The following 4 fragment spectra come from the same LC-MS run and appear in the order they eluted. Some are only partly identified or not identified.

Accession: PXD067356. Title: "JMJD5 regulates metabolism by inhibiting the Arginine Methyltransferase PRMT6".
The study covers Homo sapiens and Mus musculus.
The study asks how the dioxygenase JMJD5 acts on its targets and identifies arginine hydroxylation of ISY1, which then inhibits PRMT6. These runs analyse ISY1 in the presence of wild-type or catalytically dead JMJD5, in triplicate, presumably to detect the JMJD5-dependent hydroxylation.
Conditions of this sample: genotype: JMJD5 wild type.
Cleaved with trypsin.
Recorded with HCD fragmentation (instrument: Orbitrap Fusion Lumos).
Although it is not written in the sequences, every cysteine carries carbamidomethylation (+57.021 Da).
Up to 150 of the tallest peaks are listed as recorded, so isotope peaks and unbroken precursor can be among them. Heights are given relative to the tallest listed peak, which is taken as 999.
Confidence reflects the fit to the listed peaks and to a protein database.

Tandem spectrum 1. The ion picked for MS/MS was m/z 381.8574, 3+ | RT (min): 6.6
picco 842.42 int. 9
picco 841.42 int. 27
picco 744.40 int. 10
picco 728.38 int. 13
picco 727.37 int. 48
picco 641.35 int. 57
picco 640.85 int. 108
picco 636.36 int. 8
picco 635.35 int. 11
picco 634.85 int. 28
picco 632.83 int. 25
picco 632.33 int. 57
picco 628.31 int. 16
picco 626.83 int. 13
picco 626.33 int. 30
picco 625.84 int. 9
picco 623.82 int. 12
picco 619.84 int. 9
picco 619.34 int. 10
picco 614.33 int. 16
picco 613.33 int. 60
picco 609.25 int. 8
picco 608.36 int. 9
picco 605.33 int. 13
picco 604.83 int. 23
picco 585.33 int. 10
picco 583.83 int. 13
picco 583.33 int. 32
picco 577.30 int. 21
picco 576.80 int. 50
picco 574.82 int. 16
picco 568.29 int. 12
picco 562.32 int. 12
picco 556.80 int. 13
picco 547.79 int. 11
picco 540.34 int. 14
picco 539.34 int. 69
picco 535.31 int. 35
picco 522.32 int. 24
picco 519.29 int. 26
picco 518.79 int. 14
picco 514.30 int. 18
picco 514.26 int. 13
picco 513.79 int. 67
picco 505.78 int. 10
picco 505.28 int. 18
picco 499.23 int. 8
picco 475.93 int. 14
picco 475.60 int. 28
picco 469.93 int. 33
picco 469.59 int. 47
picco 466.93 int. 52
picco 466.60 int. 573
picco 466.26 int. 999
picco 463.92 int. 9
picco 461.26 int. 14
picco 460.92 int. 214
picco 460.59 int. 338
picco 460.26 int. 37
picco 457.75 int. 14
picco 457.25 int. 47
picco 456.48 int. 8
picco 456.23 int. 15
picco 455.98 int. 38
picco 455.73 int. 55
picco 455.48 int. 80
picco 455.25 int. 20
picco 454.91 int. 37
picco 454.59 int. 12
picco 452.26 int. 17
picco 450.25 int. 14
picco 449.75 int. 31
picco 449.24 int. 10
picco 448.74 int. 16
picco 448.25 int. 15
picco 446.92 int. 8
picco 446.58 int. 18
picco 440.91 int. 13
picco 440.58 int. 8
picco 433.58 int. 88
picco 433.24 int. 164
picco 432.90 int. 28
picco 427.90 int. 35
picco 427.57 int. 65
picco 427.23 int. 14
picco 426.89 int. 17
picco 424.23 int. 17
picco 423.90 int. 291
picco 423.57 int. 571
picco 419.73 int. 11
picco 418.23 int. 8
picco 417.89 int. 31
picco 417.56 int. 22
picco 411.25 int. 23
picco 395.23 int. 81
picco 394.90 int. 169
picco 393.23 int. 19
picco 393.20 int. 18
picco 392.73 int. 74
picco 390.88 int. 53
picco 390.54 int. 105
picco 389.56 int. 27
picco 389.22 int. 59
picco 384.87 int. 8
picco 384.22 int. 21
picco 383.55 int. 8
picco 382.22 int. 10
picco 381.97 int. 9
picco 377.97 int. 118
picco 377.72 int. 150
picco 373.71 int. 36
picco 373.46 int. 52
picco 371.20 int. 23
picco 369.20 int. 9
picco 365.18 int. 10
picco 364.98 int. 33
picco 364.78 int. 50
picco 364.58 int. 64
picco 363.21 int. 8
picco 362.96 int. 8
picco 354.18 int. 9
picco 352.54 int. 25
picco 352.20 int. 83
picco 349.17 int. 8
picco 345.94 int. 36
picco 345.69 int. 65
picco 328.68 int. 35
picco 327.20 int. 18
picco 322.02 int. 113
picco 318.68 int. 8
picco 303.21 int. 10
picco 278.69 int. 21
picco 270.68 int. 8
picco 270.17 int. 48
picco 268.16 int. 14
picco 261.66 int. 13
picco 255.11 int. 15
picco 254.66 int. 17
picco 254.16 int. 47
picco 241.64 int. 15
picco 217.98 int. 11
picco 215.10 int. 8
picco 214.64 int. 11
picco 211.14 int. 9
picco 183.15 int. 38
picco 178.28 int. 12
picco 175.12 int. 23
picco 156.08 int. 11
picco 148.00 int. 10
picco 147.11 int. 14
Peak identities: 147.11 [y(1)+] | 268.16 [b(5)++] | 349.17 [y(3)+] | 499.23 [b(9)++] | 535.31 [b(5)+] | 609.25 [y(5)+]
Peptide matches: {"AVRAHMESDK": "about even, 60%", "something unlisted": "about even, 40%"}

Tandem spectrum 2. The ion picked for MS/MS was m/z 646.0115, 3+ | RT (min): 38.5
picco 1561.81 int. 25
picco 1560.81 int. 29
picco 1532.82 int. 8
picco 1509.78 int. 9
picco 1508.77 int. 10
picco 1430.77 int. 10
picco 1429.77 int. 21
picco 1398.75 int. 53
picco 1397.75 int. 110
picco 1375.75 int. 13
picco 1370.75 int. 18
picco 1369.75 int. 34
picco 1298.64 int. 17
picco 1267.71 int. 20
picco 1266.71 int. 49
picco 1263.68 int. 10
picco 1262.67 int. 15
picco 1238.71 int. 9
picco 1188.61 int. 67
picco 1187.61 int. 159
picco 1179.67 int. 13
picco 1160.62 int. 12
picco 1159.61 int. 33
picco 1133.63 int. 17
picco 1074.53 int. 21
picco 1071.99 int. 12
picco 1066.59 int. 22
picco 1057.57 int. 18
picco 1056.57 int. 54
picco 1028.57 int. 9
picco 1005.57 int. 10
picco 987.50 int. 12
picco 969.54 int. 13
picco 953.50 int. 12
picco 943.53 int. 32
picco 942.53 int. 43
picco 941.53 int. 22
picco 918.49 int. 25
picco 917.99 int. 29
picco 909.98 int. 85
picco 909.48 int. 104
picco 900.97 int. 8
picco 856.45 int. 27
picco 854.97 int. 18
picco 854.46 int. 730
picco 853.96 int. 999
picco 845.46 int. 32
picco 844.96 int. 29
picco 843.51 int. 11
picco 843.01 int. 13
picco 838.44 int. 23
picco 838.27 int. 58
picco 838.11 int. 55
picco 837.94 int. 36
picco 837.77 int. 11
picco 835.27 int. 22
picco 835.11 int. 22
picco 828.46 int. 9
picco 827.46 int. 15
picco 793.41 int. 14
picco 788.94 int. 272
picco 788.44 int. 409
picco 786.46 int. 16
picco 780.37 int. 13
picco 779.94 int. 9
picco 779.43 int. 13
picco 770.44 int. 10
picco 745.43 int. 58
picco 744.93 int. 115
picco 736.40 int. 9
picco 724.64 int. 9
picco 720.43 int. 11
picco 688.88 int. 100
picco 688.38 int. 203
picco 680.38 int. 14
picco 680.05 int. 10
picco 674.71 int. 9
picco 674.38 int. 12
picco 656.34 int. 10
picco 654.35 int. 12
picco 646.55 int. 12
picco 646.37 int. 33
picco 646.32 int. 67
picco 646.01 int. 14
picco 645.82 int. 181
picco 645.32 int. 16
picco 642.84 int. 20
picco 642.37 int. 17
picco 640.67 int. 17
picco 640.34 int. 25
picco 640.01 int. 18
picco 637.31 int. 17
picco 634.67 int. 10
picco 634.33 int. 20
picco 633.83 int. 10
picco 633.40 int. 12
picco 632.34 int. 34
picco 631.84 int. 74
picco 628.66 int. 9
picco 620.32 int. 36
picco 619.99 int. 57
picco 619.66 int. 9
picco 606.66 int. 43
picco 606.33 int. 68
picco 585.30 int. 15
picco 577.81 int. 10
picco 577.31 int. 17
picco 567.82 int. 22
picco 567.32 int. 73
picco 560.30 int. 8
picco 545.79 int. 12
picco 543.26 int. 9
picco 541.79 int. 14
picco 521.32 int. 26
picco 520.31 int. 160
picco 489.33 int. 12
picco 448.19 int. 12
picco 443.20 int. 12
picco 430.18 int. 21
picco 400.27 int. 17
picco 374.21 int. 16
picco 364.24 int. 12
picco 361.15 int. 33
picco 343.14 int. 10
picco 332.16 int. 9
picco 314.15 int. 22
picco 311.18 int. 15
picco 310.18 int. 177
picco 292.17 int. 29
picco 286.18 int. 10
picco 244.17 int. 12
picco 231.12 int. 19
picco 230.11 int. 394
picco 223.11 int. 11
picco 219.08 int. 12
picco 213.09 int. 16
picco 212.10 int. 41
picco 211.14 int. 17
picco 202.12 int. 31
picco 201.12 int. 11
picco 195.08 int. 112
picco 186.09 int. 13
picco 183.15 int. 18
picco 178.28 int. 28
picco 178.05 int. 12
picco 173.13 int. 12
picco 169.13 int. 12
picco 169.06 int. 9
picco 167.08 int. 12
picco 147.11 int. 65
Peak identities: 147.11 [y(1)+] | 173.13 [int. SI-CO] | 183.15 [int. LP-CO] | 201.12 [int. SI] | 202.12 [a(2)+] | 211.14 [int. LP] | 212.10 [b(2)-H2O+] | 213.09 [b(2)-NH3+] | 219.08 [int. MS] | 230.11 [b(2)+] | 231.12 [b(2)+ isotope] | 292.17 [y(2)-H2O+] | 310.18 [y(2)+] | 311.18 [y(2)+ isotope] | 314.15 [int. MSI-H2O] | 332.16 [int. MSI] | 343.14 [b(3)-H2O+] | 361.15 [b(3)+] | 374.21 [int. PIY] | 430.18 [b(4)-H2O+] | 448.19 [b(4)+] | 520.31 [y(4)+] | 521.32 [y(4)+ isotope] | 543.26 [b(5)-H2O+] | 567.32 [y(9)++] | 567.82 [y(9)++ isotope] | 631.84 [y(10)++] | 632.34 [y(10)++ isotope] | 633.40 [y(5)+] | 640.01 [precursor-H2O+++] | 640.34 [precursor-NH3+++] | 640.67 [precursor-NH3+++ isotope] | 646.01 [precursor+++] | 656.34 [b(6)-H2O+] | 688.38 [y(11)++] | 688.88 [y(11)++ isotope] | 720.43 [y(6)+] | 744.93 [y(12)++] | 745.43 [y(12)++ isotope] | 779.43 [y(13)-H2O++] | 779.94 [y(13)-H2O++ isotope] | 788.44 [y(13)++] | 788.94 [y(13)++ isotope] | 844.96 [y(14)-H2O++] | 845.46 [y(14)-H2O++ isotope] | 853.96 [y(14)++] | 854.46 [y(14)++ isotope] | 854.97 [y(14)++ 2nd isotope] | 909.48 [y(15)-NH3++] | 909.98 [y(15)-NH3++ isotope] | 917.99 [y(15)++] | 918.49 [y(15)++ isotope] | 1005.57 [y(8)+] | 1133.63 [y(9)+] | 1262.67 [y(10)+] | 1263.68 [y(10)+ isotope] | 1375.75 [y(11)+]
Peptide matches: {"TQMSILEQRESLPIYK": "almost certain, 99%"}
Monoisotopic mass: 1935.0135 Da
Backbone bonds with an ion: 13 of 15
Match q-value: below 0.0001

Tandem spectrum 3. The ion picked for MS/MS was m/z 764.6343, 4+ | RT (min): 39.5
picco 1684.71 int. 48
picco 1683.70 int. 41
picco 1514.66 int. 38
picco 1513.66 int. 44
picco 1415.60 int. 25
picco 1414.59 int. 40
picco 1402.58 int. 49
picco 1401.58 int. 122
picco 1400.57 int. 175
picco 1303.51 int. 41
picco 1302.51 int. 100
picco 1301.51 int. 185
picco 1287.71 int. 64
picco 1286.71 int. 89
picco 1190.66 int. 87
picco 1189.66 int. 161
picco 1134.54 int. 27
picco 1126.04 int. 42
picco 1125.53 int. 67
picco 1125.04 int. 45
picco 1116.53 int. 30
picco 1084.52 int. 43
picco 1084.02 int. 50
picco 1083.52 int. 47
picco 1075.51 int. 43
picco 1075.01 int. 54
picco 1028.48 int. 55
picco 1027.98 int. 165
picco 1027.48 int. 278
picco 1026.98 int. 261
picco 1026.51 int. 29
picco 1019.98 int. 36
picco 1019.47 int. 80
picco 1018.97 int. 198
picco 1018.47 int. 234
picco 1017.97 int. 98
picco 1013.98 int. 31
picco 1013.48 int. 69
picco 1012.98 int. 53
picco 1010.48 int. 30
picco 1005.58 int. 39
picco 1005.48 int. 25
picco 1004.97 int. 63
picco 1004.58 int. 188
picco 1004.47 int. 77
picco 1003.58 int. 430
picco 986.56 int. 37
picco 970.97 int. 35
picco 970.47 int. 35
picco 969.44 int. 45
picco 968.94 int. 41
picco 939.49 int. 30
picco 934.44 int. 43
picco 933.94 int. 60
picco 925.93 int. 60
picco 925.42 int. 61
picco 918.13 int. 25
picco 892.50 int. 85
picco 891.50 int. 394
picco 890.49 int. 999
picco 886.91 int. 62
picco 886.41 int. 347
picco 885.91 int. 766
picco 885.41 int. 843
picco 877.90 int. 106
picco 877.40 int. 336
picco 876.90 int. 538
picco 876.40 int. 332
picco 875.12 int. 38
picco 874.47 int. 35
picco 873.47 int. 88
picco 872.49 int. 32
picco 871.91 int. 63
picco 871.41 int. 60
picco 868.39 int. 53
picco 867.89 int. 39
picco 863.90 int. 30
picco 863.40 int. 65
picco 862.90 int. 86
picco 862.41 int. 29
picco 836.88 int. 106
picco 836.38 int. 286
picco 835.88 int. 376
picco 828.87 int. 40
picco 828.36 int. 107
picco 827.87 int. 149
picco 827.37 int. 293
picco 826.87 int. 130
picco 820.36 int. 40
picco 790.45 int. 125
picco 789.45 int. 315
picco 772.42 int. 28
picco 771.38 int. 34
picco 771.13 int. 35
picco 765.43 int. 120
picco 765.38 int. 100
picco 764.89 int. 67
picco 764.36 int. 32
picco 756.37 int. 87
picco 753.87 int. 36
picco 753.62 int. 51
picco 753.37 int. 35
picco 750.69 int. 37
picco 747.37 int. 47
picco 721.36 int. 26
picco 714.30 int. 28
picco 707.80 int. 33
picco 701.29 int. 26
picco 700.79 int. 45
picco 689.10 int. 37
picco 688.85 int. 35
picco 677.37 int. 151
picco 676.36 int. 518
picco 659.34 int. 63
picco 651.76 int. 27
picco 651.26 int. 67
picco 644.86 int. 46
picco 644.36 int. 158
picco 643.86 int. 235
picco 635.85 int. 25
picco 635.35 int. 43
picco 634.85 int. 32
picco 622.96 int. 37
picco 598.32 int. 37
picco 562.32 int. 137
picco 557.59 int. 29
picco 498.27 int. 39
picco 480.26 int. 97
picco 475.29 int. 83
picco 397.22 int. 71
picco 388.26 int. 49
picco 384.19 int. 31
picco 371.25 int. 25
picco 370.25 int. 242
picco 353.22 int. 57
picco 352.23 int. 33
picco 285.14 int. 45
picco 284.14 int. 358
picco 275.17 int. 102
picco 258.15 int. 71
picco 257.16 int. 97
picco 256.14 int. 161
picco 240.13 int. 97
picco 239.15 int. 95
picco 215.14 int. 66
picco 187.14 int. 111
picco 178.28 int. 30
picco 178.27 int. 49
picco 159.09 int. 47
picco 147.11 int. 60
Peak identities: 147.11 [y(1)+] | 159.09 [immonium W] | 187.14 [int. IT-CO] | 215.14 [int. IT] | 239.15 [b(2)-H2O+] | 240.13 [b(2)-NH3+] | 256.14 [int. PW-CO] | 257.16 [b(2)+] | 258.15 [y(2)-NH3+] | 275.17 [y(2)+] | 284.14 [int. PW] | 285.14 [int. PW isotope] | 352.23 [b(3)-H2O+] | 353.22 [b(3)-NH3+] | 370.25 [b(3)+] | 371.25 [b(3)+ isotope] | 388.26 [y(3)+] | 397.22 [int. PWI] | 475.29 [y(4)+] | 498.27 [int. PWIT] | 557.59 [b(14)+++] | 562.32 [y(5)+] | 622.96 [b(16)+++] | 634.85 [y(11)-H2O++] | 635.35 [y(11)-NH3++] | 635.85 [y(11)-NH3++ isotope] | 643.86 [y(11)++] | 644.36 [y(11)++ isotope] | 644.86 [y(11)++ 2nd isotope] | 659.34 [y(6)-NH3+] | 676.36 [y(6)+] | 677.37 [y(6)+ isotope] | 714.30 [int. PRDTED] | 772.42 [y(7)-NH3+] | 789.45 [y(7)+] | 790.45 [y(7)+ isotope] | 826.87 [b(14)-H2O++] | 827.37 [b(14)-NH3++] | 827.87 [b(14)-NH3++ isotope] | 828.36 [b(14)-NH3++ 2nd isotope] | 828.87 [b(14)-NH3++ 3rd isotope] | 835.88 [b(14)++] | 836.38 [b(14)++ isotope] | 836.88 [b(14)++ 2nd isotope] | 872.49 [y(8)-H2O+] | 873.47 [y(8)-NH3+] | 874.47 [y(8)-NH3+ isotope] | 876.40 [b(15)-H2O++] | 876.90 [b(15)-NH3++] | 877.40 [b(15)-NH3++ isotope] | 877.90 [b(15)-NH3++ 2nd isotope] | 885.41 [b(15)++] | 885.91 [b(15)++ isotope] | 886.41 [b(15)++ 2nd isotope] | 886.91 [b(15)++ 3rd isotope] | 890.49 [y(8)+] | 891.50 [y(8)+ isotope] | 892.50 [y(8)+ 2nd isotope] | 925.42 [b(16)-NH3++] | 925.93 [b(16)-NH3++ isotope] | 933.94 [b(16)++] | 934.44 [b(16)++ isotope] | 970.47 [b(25)+++] | 986.56 [y(9)-NH3+] | 1003.58 [y(9)+] | 1004.58 [y(9)+ isotope] | 1005.58 [y(9)+ 2nd isotope] | 1017.97 [b(17)-H2O++] | 1018.47 [b(17)-NH3++] | 1018.97 [b(17)-NH3++ isotope] | 1019.47 [b(17)-NH3++ 2nd isotope] | 1019.98 [b(17)-NH3++ 3rd isotope] | 1026.98 [b(17)++] | 1027.48 [b(17)++ isotope] | 1027.98 [b(17)++ 2nd isotope] | 1028.48 [b(17)++ 3rd isotope] | 1075.01 [b(18)-NH3++] | 1075.51 [b(18)-NH3++ isotope] | 1083.52 [b(18)++] | 1084.02 [b(18)++ isotope] | 1084.52 [b(18)++ 2nd isotope] | 1125.04 [b(19)-H2O++] | 1125.53 [b(19)-H2O++ isotope] | 1126.04 [b(19)-H2O++ 2nd isotope] | 1189.66 [y(10)+] | 1190.66 [y(10)+ isotope] | 1286.71 [y(11)+] | 1287.71 [y(11)+ isotope]
Peptide matches: {"QKLPCSENPRDTEDVPWITLNSSIQK": "almost certain, 99%"}
Monoisotopic mass: 3054.5080 Da
Backbone bonds with an ion: 14 of 25
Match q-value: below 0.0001

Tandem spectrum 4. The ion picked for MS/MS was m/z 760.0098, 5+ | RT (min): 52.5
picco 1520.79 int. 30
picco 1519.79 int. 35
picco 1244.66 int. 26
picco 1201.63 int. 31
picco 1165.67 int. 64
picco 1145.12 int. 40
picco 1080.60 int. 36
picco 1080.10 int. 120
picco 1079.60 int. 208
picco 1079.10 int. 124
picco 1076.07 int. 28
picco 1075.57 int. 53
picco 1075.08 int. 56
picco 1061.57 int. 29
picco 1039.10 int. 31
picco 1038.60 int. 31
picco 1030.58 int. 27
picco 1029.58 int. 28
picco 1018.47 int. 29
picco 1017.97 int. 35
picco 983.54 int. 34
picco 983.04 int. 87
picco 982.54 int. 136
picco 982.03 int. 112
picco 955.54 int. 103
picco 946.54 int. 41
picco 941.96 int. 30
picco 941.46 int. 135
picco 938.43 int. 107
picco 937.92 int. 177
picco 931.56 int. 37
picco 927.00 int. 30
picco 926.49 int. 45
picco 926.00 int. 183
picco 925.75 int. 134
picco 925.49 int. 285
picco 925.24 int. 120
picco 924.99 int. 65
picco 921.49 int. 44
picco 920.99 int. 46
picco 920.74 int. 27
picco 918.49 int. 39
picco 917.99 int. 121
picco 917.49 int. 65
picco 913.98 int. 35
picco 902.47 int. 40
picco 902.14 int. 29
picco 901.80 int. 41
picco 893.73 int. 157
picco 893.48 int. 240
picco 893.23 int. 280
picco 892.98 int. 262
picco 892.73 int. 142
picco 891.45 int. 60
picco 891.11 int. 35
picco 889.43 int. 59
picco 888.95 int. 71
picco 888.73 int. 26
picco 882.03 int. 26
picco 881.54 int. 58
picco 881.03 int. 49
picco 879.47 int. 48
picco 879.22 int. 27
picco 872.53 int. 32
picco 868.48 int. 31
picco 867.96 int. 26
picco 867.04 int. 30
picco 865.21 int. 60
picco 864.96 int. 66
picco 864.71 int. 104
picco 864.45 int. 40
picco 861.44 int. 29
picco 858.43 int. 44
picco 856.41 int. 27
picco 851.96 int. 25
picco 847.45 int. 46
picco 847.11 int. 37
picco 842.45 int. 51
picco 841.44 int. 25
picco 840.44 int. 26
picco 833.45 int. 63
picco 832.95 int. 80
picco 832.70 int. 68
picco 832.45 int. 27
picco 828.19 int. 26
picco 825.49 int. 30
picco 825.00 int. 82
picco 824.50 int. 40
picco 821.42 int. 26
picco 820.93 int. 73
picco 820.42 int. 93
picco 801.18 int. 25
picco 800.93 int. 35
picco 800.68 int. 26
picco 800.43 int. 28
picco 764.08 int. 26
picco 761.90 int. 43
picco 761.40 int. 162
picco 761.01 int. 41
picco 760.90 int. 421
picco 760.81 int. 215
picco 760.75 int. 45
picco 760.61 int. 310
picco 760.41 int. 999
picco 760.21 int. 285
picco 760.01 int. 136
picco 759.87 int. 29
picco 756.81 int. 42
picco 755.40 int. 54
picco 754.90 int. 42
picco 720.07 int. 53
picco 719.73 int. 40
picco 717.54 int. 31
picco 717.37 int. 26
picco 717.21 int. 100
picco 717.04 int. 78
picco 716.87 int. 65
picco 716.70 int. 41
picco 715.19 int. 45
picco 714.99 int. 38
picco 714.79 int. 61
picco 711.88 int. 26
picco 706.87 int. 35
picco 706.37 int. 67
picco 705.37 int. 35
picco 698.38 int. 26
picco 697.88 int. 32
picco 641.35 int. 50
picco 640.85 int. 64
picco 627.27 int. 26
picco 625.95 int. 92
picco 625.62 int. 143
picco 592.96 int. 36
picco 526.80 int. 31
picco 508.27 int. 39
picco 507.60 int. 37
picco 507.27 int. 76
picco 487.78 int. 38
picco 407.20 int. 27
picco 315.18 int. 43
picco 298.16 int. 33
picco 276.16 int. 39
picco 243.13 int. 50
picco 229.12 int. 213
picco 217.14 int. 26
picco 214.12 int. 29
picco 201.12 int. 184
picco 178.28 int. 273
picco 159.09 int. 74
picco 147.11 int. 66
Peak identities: 147.11 [y(1)+] | 159.09 [immonium W] | 201.12 [a(2)+] | 229.12 [b(2)+] | 276.16 [y(2)+] | 407.20 [y(3)+] | 487.78 [y(8)++] | 507.27 [y(13)+++] | 507.60 [y(13)+++ isotope] | 697.88 [b(12)++] | 698.38 [b(12)++ isotope] | 711.88 [y(12)++] | 719.73 [y(18)+++] | 720.07 [y(18)+++ isotope] | 754.90 [b(13)++] | 755.40 [b(13)++ isotope] | 760.01 [precursor^5] | 760.21 [precursor^5 isotope] | 760.41 [precursor^5 2nd isotope] | 760.61 [precursor^5 3rd isotope] | 800.43 [y(7)-H2O+] | 820.42 [b(14)++] | 820.93 [b(14)++ isotope] | 821.42 [b(14)++ 2nd isotope] | 847.11 [y(21)+++] | 847.45 [y(21)+++ isotope] | 917.49 [y(15)++] | 917.99 [y(15)++ isotope] | 918.49 [y(15)++ 2nd isotope] | 925.49 [b(16)++] | 926.00 [b(16)++ isotope] | 926.49 [b(16)++ 2nd isotope] | 927.00 [b(16)++ 3rd isotope] | 982.03 [b(17)++] | 982.54 [b(17)++ isotope] | 983.04 [b(17)++ 2nd isotope] | 983.54 [b(17)++ 3rd isotope] | 1075.08 [b(18)++] | 1075.57 [b(18)++ isotope] | 1076.07 [b(18)++ 2nd isotope] | 1079.10 [y(18)++] | 1079.60 [y(18)++ isotope] | 1080.10 [y(18)++ 2nd isotope] | 1080.60 [y(18)++ 3rd isotope] | 1201.63 [y(20)++] | 1519.79 [y(13)+] | 1520.79 [y(13)+ isotope]
Peptide matches: {"VELQQGLRAVYHNMPLIWKPGYLDRALQVMEK": "highly likely, 90%"}
Monoisotopic mass: 3795.0117 Da
Backbone bonds with an ion: 14 of 31
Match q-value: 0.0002